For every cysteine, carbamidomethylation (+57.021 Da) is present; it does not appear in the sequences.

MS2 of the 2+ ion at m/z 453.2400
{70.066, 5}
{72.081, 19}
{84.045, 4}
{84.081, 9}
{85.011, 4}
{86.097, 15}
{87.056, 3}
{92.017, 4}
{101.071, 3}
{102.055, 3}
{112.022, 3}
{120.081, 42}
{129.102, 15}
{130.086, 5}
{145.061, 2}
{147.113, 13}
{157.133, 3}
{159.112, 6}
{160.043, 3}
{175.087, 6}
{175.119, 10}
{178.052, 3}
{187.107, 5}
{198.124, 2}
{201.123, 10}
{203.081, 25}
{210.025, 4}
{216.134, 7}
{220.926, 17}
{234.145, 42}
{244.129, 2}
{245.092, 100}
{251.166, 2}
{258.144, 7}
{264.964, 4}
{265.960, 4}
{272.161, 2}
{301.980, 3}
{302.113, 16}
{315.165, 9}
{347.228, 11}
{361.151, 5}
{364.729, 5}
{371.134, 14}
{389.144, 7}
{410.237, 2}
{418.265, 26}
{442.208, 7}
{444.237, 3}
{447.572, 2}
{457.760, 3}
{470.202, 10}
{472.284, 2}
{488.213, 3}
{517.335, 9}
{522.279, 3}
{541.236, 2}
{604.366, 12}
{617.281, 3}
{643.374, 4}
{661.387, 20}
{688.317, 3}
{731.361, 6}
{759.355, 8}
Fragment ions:
y1+ +K: 147.113
y3+ +SI: 347.228
y5+ +GL: 517.335
y6+ +S: 604.366
y7+ +G: 661.387
b2+ +(+42.01)-MA: 245.092
b3+ +G: 302.113
b4+ +S: 389.144
y1-H2O+: 129.102
y1-NH3+: 130.086
y7-H2O+: 643.374
b4-H2O+: 371.134
b6-H2O+: 541.236
a4+: 361.151
p-H2O++: 444.237
internal SGL: 258.144
internal GSGL: 315.165
imm(K-NH3): 84.081
imm(L/I): 86.097
Peptide candidates:
* (+42.01)-MAGSGLSIK (85%)
* (+42.01)-MAGSGLISK (5%)
Modified residues: acetylation on the N-terminus; Elemental formula: C38H68N10O13S; Calculated monoisotopic mass: 904.4688 Da; Precursor error: -3.7 ppm; Intensity explained: 45%; Measured neutral mass: 904.465 Da

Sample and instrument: organism=Nicotiana benthamiana. Transient expression in N. benthamiana leaves; anti-HA and/or anti-FLAG immunoprecipitation; eluted proteins trypsin digested; nanoLC-ESI-MS/MS on Q Exactive Plus. Recorded for this sample: material: leaves; extract: immunoprecipitation. Cleaved with trypsin.